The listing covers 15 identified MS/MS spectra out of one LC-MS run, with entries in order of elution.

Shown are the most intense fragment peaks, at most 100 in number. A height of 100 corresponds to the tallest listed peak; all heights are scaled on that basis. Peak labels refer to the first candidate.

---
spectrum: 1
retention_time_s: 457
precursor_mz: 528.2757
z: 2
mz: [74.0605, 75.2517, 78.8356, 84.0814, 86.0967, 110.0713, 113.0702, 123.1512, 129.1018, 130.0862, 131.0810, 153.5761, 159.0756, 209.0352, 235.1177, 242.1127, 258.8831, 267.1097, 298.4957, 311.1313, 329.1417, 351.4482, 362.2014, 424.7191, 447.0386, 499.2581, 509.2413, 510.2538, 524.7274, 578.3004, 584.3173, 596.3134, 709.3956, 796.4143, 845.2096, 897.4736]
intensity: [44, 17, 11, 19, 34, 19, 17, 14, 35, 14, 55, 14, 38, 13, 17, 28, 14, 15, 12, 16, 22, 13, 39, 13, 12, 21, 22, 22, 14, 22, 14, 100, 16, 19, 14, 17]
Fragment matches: 362.2014 is y4, 499.2581 is y5 +H, 596.3134 is y6 +P, 709.3956 is y7 +L, 897.4736 is y9 +TS, 159.0756 is b2 +GT, 129.1018 is y1-18, 130.0862 is y1-17, 578.3004 is y6-18, 242.1127 is b3-18, 329.1417 is b4-18, 131.0810 is a2, 235.1177 is PH internal, 74.0605 is Imm-T, 84.0814 is Imm-K-17, 86.0967 is Imm-L/I, 110.0713 is Imm-H
Ranking:
1) GTTSLPHGTGK: 99%
Matched intensity: 65%
Observed mass: 1054.537 Da

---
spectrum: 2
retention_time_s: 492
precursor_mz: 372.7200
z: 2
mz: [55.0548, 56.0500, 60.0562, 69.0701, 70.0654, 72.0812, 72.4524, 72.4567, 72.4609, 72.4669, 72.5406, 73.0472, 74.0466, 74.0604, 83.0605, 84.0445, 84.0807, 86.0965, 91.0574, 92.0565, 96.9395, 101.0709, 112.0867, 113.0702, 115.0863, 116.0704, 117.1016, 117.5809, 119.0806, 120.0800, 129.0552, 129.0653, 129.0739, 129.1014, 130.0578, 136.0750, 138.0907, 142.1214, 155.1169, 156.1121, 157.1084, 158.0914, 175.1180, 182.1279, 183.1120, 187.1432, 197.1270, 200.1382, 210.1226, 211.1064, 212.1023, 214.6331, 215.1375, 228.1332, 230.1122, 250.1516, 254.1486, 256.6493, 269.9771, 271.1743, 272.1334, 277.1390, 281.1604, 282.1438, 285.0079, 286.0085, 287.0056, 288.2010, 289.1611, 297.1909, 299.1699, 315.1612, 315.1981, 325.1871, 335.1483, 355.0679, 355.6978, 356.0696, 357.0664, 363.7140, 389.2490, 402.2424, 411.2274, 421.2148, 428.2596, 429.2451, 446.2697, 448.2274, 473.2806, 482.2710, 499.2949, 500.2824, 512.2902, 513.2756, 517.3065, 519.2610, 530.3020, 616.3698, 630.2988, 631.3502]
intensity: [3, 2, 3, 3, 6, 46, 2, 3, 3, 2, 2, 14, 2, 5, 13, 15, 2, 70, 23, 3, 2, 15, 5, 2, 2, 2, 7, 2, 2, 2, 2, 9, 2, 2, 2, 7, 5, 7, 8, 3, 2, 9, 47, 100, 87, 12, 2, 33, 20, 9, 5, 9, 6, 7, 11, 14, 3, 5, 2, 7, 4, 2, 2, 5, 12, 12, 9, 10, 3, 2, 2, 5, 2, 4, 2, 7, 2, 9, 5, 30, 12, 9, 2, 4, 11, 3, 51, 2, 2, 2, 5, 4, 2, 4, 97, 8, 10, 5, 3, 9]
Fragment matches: 175.1180 is y1 +R, 288.2010 is y2 +L, 389.2490 is y3 +T, 446.2697 is y4 +G, 517.3065 is y5 +A, 616.3698 is y6 +V, 228.1332 is b2 +QV, 299.1699 is b3 +A, 157.1084 is y1-18, 158.0914 is y1-17, 428.2596 is y4-18, 429.2451 is y4-17, 214.6331 is y4-18^2, 499.2949 is y5-18, 500.2824 is y5-17, 250.1516 is y5-18^2, 210.1226 is b2-18, 211.1064 is b2-17, 281.1604 is b3-18, 282.1438 is b3-17, 101.0709 is a1, 200.1382 is a2, 271.1743 is a3, 363.7140 is precursor-18^2, 129.0653 is AG internal, 187.1432 is TL-28 internal, 197.1270 is TL-18 internal, 212.1023 is AGT-18 internal, 215.1375 is TL internal, 230.1122 is AGT internal, 72.0812 is Imm-V, 74.0604 is Imm-T, 84.0445 is Imm-Q-17, 86.0965 is Imm-L/I, 112.0867 is Imm-R-17
Ranking:
1) QVAGTLR: 99%
Matched intensity: 56%
Observed mass: 743.425 Da

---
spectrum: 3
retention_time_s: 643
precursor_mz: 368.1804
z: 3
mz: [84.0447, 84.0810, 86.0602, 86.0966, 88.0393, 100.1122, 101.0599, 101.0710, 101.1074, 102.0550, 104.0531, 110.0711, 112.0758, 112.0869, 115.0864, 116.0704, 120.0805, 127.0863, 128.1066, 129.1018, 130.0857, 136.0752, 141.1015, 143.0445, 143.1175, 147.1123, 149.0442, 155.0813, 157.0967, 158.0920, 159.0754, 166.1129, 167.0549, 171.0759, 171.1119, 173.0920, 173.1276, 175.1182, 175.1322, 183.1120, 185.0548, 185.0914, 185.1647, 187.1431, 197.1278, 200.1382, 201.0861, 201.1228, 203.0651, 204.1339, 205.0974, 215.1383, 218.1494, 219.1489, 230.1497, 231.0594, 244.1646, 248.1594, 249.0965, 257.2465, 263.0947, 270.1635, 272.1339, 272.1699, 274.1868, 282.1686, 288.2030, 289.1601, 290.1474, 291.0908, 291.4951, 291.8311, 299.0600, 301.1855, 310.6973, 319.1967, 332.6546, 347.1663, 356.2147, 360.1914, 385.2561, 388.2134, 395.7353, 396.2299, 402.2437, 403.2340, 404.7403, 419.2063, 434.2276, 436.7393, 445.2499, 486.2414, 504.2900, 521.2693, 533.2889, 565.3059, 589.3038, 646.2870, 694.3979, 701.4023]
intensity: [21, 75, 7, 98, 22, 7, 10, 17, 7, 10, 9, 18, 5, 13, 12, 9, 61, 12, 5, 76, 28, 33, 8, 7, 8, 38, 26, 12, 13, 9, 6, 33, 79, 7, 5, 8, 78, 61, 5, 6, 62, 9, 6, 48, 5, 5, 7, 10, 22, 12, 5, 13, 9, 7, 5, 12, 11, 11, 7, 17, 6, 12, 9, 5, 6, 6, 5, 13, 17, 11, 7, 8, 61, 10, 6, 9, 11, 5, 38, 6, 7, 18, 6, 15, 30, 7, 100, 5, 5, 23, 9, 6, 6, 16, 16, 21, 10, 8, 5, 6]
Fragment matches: 175.1182 is y1 +R, 288.2030 is y2 +I, 385.2561 is y3 +P, 388.2134 is y6^2 +SM(ox)R, 436.7393 is y7^2 +P, 291.4951 is y7^3, 231.0594 is b2 +DD, 158.0920 is y1-17, 356.2147 is y6-64^2, 404.7403 is y7-64^2, 88.0393 is a1, 203.0651 is a2, 86.0966 is Imm-L/I, 104.0531 is Imm-M, 112.0869 is Imm-R-17
Ranking:
1) DDPSM(ox)RPIR: 98%
Matched intensity: 24%
Observed mass: 1101.519 Da

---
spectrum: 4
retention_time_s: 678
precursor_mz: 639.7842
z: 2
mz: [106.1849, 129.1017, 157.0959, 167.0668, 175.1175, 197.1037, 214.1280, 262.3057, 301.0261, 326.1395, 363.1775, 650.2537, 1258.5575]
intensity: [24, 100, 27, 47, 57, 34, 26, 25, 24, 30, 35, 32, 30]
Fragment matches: 175.1175 is y1 +R, 363.1775 is y3 +MG, 214.1280 is b2 +GR, 197.1037 is b2-17, 326.1395 is b3-17
Ranking:
1) GREMANQEMGR: 90%
Matched intensity: 37%
Observed mass: 1277.554 Da

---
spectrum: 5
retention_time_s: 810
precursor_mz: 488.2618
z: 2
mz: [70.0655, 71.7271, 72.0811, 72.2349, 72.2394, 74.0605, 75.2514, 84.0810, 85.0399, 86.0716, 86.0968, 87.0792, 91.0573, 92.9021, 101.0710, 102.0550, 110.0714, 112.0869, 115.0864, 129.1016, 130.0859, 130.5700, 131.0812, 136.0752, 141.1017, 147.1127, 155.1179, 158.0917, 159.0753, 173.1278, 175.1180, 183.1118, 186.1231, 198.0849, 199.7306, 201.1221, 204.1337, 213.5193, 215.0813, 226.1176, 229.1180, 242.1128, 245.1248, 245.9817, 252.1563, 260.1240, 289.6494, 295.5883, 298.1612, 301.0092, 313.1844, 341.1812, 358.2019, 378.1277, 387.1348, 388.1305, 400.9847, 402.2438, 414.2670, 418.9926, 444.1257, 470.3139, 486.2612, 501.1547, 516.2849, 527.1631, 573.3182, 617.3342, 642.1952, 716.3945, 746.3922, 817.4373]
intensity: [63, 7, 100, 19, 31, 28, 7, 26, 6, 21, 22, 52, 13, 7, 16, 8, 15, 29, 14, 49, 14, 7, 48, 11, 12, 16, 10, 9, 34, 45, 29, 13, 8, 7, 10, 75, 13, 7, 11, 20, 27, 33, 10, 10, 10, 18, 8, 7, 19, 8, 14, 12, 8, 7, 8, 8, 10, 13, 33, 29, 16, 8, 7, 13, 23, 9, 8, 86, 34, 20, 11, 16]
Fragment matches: 175.1180 is y1 +R, 402.2438 is y4 +GGL, 516.2849 is y5 +N, 617.3342 is y6 +T, 716.3945 is y7 +V, 817.4373 is y8 +T, 159.0753 is b2 +SA, 260.1240 is b3 +T, 158.0917 is y1-17, 242.1128 is b3-18, 341.1812 is b4-18, 131.0812 is a2, 72.0811 is Imm-V, 74.0605 is Imm-T, 86.0968 is Imm-L/I, 112.0869 is Imm-R-17
Ranking:
1) SATVTNGGLR: 99%
Matched intensity: 35%
Observed mass: 974.509 Da

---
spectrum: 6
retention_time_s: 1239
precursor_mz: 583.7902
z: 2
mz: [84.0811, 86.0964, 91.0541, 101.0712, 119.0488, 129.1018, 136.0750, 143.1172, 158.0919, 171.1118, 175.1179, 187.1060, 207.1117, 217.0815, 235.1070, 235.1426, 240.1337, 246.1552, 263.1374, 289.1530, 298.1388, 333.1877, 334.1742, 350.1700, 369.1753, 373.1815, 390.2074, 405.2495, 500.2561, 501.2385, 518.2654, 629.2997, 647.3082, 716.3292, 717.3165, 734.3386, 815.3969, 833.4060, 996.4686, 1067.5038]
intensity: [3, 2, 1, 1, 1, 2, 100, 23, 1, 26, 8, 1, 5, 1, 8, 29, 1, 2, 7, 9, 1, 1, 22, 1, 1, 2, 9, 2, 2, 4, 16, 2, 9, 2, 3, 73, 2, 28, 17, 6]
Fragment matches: 175.1179 is y1 +R, 246.1552 is y2 +A, 333.1877 is y3 +S, 390.2074 is y4 +G, 518.2654 is y5 +Q, 647.3082 is y6 +E, 734.3386 is y7 +S, 833.4060 is y8 +V, 996.4686 is y9 +Y, 1067.5038 is y10 +A, 171.1118 is b2 +VA, 334.1742 is b3 +Y, 158.0919 is y1-17, 373.1815 is y4-17, 500.2561 is y5-18, 501.2385 is y5-17, 629.2997 is y6-18, 716.3292 is y7-18, 717.3165 is y7-17, 815.3969 is y8-18, 143.1172 is a2, 187.1060 is VS internal, 207.1117 is AY-28 internal, 217.0815 is SE internal, 235.1070 is AY internal, 235.1426 is YV-28 internal, 263.1374 is YV internal, 350.1700 is YVS internal, 101.0712 is Imm-Q, 136.0750 is Imm-Y
Ranking:
1) VAYVSEQGSAR: 99%
Matched intensity: 95%
Observed mass: 1165.566 Da

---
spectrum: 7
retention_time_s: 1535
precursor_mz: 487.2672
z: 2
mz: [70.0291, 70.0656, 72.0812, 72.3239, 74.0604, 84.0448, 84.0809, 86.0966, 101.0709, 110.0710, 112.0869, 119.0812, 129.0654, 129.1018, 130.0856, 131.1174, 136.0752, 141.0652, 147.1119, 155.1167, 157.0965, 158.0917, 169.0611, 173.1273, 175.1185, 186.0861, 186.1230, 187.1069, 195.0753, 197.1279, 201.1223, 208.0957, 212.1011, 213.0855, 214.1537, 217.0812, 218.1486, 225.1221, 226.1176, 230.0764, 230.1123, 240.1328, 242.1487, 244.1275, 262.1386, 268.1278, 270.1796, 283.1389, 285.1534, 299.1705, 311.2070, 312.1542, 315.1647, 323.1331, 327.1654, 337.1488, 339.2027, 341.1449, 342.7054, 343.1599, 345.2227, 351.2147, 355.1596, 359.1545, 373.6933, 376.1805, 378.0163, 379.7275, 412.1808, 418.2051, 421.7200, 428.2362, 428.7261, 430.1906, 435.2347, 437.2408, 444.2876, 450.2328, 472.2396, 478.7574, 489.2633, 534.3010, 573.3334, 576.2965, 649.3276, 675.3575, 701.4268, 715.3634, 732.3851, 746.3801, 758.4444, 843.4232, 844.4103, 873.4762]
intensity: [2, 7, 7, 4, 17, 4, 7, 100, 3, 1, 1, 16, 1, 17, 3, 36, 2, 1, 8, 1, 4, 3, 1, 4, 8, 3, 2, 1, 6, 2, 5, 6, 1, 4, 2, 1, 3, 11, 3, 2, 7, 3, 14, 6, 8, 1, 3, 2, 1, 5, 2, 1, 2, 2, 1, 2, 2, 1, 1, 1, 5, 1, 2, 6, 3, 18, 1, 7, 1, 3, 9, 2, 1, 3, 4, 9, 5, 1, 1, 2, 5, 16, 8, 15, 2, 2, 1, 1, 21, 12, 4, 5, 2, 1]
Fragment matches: 147.1119 is y1 +K, 262.1386 is y2 +D, 376.1805 is y3 +N, 489.2633 is y4 +I, 576.2965 is y5 +S, 675.3575 is y6 +V, 732.3851 is y7 +G, 242.1487 is b2 +LQ, 299.1705 is b3 +G, 129.1018 is y1-18, 130.0856 is y1-17, 244.1275 is y2-18, 359.1545 is y3-17, 472.2396 is y4-17, 715.3634 is y7-17, 843.4232 is y8-17, 421.7200 is y8-18^2, 225.1221 is b2-17, 214.1537 is a2, 478.7574 is precursor-17^2, 157.0965 is GV internal, 158.0917 is QG-28 internal, 173.1273 is SI-28 internal, 186.0861 is QG internal, 187.1069 is VS internal, 201.1223 is SI internal, 230.0764 is ND internal, 285.1534 is QGV internal, 315.1647 is SIN internal, 343.1599 is IND internal, 430.1906 is SIND internal, 72.0812 is Imm-V, 84.0448 is Imm-Q-17, 84.0809 is Imm-K-17, 86.0966 is Imm-L/I, 101.0709 is Imm-Q
Ranking:
1) LQGVSINDK: 99%
Matched intensity: 56%
Observed mass: 972.520 Da
Probable co-eluting peptide: TQPDVPYR, 2+, precursor 488.25. Ions: 175.1185 is y1, 230.1123 is b2, 327.1654 is b3, 435.2347 is y3, 534.3010 is y4, 649.3276 is y5, 746.3801 is y6

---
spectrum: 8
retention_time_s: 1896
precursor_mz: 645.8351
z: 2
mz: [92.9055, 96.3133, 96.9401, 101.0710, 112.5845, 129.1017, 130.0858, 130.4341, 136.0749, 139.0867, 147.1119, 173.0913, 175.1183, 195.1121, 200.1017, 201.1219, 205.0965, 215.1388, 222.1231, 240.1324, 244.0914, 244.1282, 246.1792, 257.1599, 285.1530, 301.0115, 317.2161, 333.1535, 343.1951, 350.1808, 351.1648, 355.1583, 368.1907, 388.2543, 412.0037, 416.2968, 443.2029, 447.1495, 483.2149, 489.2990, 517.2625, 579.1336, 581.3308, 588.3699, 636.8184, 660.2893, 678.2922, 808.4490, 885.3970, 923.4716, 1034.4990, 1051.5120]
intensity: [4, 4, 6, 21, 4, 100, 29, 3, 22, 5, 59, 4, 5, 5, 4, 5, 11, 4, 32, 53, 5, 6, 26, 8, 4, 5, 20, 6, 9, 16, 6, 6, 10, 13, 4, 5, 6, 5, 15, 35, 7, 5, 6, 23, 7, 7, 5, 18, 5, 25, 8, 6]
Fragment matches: 147.1119 is y1 +K, 246.1792 is y2 +V, 317.2161 is y3 +A, 388.2543 is y4 +A, 489.2990 is y5 +T, 588.3699 is y6 +V, 808.4490 is y8 +GY, 923.4716 is y9 +D, 240.1324 is b2 +(pyro)-QK, 368.1907 is b3 +Q, 483.2149 is b4 +D, 129.1017 is y1-18, 130.0858 is y1-17, 1034.4990 is y10-17, 517.2625 is y10-18^2, 222.1231 is b2-18, 350.1808 is b3-18, 351.1648 is b3-17, 885.3970 is b8-18, 443.2029 is b8-18^2, 173.0913 is TA internal, 201.1219 is VT internal, 244.0914 is QD internal, 244.1282 is TAA internal, 257.1599 is KQ internal, 343.1951 is VTAA internal, 101.0710 is Imm-Q, 136.0749 is Imm-Y
Ranking:
1) (pyro)-QKQDGYVTAAVK: 99%
Matched intensity: 82%
Observed mass: 1289.656 Da

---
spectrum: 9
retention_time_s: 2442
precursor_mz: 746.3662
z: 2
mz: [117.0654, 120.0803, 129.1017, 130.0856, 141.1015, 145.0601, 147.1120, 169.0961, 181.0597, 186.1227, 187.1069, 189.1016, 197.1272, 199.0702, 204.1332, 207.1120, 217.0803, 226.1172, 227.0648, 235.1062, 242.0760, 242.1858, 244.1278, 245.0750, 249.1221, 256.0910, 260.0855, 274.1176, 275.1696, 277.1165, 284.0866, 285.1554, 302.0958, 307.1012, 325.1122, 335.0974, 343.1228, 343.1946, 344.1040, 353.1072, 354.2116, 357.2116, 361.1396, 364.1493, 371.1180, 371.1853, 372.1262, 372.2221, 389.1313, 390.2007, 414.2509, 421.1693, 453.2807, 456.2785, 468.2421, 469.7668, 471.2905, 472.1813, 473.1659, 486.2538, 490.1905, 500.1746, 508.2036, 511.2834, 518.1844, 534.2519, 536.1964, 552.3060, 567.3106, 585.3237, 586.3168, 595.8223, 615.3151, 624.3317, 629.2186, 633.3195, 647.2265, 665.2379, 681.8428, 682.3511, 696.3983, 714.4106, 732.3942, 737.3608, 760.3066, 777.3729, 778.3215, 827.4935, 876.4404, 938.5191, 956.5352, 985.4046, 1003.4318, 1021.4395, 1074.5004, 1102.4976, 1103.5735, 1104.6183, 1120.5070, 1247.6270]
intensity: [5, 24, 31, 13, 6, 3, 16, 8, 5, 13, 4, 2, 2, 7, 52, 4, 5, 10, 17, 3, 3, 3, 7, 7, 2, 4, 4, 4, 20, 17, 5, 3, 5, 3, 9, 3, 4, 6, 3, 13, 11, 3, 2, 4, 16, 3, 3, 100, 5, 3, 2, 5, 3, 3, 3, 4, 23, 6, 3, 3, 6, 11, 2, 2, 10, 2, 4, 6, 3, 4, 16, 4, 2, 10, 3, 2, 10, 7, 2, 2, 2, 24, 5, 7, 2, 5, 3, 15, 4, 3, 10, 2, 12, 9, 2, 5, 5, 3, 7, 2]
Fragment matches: 147.1120 is y1 +K, 204.1332 is y2 +G, 275.1696 is y3 +A, 372.2221 is y4 +P, 471.2905 is y5 +V, 586.3168 is y6 +D, 714.4106 is y7 +K, 827.4935 is y8 +I, 414.2509 is y8^2, 956.5352 is y9 +E, 552.3060 is y10^2 +F, 595.8223 is y11^2 +S, 624.3317 is y12^2 +G, 681.8428 is y13^2 +D, 245.0750 is b2 +ED, 302.0958 is b3 +G, 389.1313 is b4 +S, 536.1964 is b5 +F, 665.2379 is b6 +E, 778.3215 is b7 +I, 1021.4395 is b9 +KD, 1120.5070 is b10 +V, 129.1017 is y1-18, 130.0856 is y1-17, 186.1227 is y2-18, 187.1069 is y2-17, 354.2116 is y4-18, 696.3983 is y7-18, 938.5191 is y9-18, 469.7668 is y9-18^2, 227.0648 is b2-18, 284.0866 is b3-18, 371.1180 is b4-18, 518.1844 is b5-18, 647.2265 is b6-18, 760.3066 is b7-18, 1003.4318 is b9-18, 1102.4976 is b10-18, 217.0803 is a2, 508.2036 is a5, 737.3608 is precursor-18^2, 117.0654 is GS-28 internal, 141.1015 is PA-28 internal, 145.0601 is GS internal, 169.0961 is PA internal, 197.1272 is VP internal, 207.1120 is SF-28 internal, 226.1172 is PAG internal, 235.1062 is SF internal, 242.0760 is DGS-18 internal, 242.1858 is IK internal, 244.1278 is KD internal, 249.1221 is FE-28 internal, 260.0855 is DGS internal, 277.1165 is FE internal, 343.1946 is KDV internal, 357.2116 is IKD internal, 364.1493 is SFE internal, 390.2007 is FEI internal, 421.1693 is GSFE internal, 456.2785 is IKDV internal, 486.2538 is EIKD internal, 120.0803 is Imm-F
Ranking:
1) EDGSFEIKDVPAGK: 99%
Matched intensity: 81%
Observed mass: 1490.718 Da

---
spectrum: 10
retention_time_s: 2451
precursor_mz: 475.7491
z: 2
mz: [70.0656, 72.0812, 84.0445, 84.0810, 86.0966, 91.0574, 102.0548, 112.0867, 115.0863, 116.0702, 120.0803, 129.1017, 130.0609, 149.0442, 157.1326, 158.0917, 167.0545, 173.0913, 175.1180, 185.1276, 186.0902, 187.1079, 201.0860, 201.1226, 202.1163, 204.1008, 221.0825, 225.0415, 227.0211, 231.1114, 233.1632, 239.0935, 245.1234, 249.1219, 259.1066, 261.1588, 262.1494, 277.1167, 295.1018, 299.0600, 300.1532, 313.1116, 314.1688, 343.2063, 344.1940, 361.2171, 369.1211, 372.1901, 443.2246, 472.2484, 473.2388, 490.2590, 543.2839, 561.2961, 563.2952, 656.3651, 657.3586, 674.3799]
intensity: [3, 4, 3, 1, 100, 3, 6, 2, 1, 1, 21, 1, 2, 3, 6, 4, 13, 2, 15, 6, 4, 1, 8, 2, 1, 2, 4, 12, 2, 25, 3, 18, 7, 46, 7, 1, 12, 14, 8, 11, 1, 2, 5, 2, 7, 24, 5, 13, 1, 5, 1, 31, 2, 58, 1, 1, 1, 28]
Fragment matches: 175.1180 is y1 +R, 262.1494 is y2 +S, 361.2171 is y3 +V, 490.2590 is y4 +E, 561.2961 is y5 +A, 674.3799 is y6 +L, 277.1167 is b2 +EF, 158.0917 is y1-17, 245.1234 is y2-17, 343.2063 is y3-18, 344.1940 is y3-17, 472.2484 is y4-18, 543.2839 is y5-18, 656.3651 is y6-18, 657.3586 is y6-17, 259.1066 is b2-18, 372.1901 is b3-18, 443.2246 is b4-18, 102.0548 is a1, 249.1219 is a2, 157.1326 is LA-28 internal, 173.0913 is AE-28 internal, 185.1276 is LA internal, 187.1079 is VS internal, 201.0860 is AE internal, 233.1632 is FL-28 internal, 261.1588 is FL internal, 300.1532 is AEV internal, 314.1688 is LAE internal, 72.0812 is Imm-V, 84.0445 is Imm-E-18, 86.0966 is Imm-L/I, 112.0867 is Imm-R-17, 120.0803 is Imm-F
Ranking:
1) EFLAEVSR: 99%
Matched intensity: 78%
Observed mass: 949.484 Da

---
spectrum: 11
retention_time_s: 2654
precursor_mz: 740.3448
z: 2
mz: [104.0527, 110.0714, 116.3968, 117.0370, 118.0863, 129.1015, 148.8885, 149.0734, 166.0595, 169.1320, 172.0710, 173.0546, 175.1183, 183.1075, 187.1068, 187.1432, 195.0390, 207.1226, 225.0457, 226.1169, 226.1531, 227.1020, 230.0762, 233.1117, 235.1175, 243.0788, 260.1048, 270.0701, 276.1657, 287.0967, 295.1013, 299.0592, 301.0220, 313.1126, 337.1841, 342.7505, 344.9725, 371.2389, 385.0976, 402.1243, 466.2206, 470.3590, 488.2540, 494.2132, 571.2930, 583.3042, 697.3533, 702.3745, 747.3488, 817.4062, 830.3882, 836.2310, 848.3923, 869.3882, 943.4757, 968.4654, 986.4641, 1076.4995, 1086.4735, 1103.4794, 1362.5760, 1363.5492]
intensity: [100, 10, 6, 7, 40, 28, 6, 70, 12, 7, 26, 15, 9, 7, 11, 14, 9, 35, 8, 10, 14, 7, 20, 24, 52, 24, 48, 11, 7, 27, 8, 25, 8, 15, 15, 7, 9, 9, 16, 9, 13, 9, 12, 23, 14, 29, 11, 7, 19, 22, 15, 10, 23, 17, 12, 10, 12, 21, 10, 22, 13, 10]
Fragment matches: 118.0863 is y1 +V, 233.1117 is y2 +D, 986.4641 is y10, 260.1048 is b2 +MQ, 494.2132 is b4 +PH, 747.3488 is b7 +PGV, 848.3923 is b8 +T, 1076.4995 is b10 +ID, 1362.5760 is b13 +NGD, 968.4654 is y10-18, 243.0788 is b2-17, 830.3882 is b8-18, 943.4757 is b9-18, 466.2206 is a4, 287.0967 is DNG internal, 488.2540 is PHPGV internal, 583.3042 is PGVTID internal, 104.0527 is Imm-M, 110.0714 is Imm-H
Ranking:
1) MQPHPGVTIDNGDV: 99%
Matched intensity: 42%
Observed mass: 1478.675 Da

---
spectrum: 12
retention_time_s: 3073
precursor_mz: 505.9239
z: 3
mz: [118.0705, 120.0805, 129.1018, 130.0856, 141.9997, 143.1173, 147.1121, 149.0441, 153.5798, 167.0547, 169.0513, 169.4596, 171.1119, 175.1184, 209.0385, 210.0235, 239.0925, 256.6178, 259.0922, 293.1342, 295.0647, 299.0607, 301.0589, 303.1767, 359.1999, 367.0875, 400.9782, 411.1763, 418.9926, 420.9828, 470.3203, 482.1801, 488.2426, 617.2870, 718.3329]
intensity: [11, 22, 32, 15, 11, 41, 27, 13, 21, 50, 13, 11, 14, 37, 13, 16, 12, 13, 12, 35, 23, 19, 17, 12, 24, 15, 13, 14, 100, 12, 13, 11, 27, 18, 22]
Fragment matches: 175.1184 is y1 +R, 359.1999 is y3 +SP, 488.2426 is y4 +E, 617.2870 is y5 +E, 718.3329 is y6 +T, 171.1119 is b2 +GL, 143.1173 is a2
Ranking:
1) GLQIESVATEESPR: 90%
Matched intensity: 24%
Observed mass: 1514.750 Da

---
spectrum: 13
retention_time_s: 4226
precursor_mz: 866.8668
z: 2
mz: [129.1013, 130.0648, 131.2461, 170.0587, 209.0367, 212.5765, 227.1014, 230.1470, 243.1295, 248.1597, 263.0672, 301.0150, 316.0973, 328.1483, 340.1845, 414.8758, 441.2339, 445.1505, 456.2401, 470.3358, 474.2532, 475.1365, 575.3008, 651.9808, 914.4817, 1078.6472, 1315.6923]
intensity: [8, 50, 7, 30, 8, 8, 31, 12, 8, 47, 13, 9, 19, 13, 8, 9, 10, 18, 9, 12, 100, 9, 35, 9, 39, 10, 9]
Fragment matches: 248.1597 is y2 +TK, 474.2532 is y4 +PE, 575.3008 is y5 +T, 914.4817 is y8 +PEL, 445.1505 is b3 +(pyro)-QWM(ox), 129.1013 is y1-18, 230.1470 is y2-18, 456.2401 is y4-18, 227.1014 is PE internal, 263.0672 is M(ox)D internal, 328.1483 is TPE internal, 340.1845 is PEL internal, 441.2339 is PELT internal
Ranking:
1) (pyro)-QWM(ox)DDGSPELTPETK: 90%
Matched intensity: 64%
Observed mass: 1731.719 Da

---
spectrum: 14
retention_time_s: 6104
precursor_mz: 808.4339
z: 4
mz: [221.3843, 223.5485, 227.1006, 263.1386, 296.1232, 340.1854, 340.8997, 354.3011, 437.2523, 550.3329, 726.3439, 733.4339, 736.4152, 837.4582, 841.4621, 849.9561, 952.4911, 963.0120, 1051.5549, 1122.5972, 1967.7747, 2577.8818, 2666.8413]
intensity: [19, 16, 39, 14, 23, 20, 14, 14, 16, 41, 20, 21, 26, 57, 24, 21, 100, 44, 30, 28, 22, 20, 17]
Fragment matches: 437.2523 is y3 +YVR, 550.3329 is y4 +L, 736.4152 is y5 +W, 837.4582 is y6 +T, 952.4911 is y7 +D, 1051.5549 is y8 +V, 1122.5972 is y9 +A, 726.3439 is b7, 849.9561 is b16^2, 963.0120 is b18^2 +PE, 296.1232 is b3-18, 841.4621 is b16-17^2, 227.1006 is PE internal, 263.1386 is YV internal, 340.1854 is LPE internal
Ranking:
1) ESPMPAIHKPPISLSLPELAAVDTWLYVR: 90%
Matched intensity: 78%
Observed mass: 3229.706 Da

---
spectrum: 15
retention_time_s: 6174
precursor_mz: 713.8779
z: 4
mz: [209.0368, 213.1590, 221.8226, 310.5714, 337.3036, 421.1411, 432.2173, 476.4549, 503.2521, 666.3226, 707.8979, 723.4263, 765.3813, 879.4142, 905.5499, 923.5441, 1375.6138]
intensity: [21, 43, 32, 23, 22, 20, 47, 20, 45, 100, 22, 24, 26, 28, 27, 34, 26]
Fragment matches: 432.2173 is y4, 503.2521 is y5 +A, 666.3226 is y6 +Y, 765.3813 is y7 +V, 879.4142 is y8 +N, 1375.6138 is y11 +FYW, 213.1590 is b2 +LV, 723.4263 is b7, 923.5441 is b9 +LS, 905.5499 is b9-18
Ranking:
1) LVVKDPALSLVVNEFYWNVYAGAER: 90%
Matched intensity: 71%
Observed mass: 2851.482 Da

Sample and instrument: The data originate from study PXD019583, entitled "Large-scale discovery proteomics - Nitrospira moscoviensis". The sample is from Nitrospira moscoviensis. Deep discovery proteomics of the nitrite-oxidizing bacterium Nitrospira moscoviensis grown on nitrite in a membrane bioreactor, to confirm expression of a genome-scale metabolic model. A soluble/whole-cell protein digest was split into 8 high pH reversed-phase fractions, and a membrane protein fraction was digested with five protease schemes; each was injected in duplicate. Recorded for this sample: run type: fraction series; strain: M-1; genome: NZ_CP011801.1; material: cells; medium: NOB mineral salts medium with nitrite; setting: membrane bioreactor, steady state; extract: soluble protein fraction, high pH reversed-phase fractionated; fraction: high pH fraction 2. Digestion: trypsin. The spectra were recorded on Q Exactive.